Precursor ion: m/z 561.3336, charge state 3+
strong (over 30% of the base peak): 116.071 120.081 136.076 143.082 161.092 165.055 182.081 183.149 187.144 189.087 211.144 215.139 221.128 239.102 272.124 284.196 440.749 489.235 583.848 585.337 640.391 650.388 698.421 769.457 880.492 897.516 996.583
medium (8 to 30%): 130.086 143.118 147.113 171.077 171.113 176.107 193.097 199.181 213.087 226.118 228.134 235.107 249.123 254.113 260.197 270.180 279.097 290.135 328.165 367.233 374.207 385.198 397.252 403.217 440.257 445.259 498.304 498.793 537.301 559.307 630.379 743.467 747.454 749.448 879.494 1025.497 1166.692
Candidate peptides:
1) STTLLGLVQALSTHLK | secure
Modifications: none
Calculated monoisotopic mass: 1680.9774 Da
Precursor error: +0.9 ppm
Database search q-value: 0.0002
From protein: C-1-tetrahydrofolate synthase, cytoplasmic (PSYICH_LOCUS15104, A0A9P0GLG2)
Location: 417-432
Protein's organism: Psylliodes chrysocephalus
Stretches of unproven order: S1-T2, G6-L7
Labelled peaks: y7 769.46, y8 897.52, b3-H2O 272.12, y5 585.34, y6 698.42, TL-CO internal 187.14, a2 161.09, b2 189.09, TL internal 215.14, y9 996.58, y8-NH3 880.49, LLG internal 284.20, y12(2+) 640.39, y8-NH3(2+) 440.75, y11(2+) 583.85, y8-H2O(2+) 440.26, b2-H2O 171.08, y11 1166.69, VQ internal 228.13, y4 498.30, y3 397.25, y1 147.11, LG internal 171.11, y2 260.20, y9(2+) 498.79, y1-NH3 130.09, b4 403.22, b3 290.14, GLV internal 270.18, LG-CO internal 143.12, y14(2+) 747.45

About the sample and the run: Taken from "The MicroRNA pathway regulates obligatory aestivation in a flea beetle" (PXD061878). The specimen is from Psylliodes chrysocephalus. Sample details: material: whole body, adult females (pool of 4). Digestion protease: trypsin. The instrument was Q Exactive, and the fragmentation method was HCD.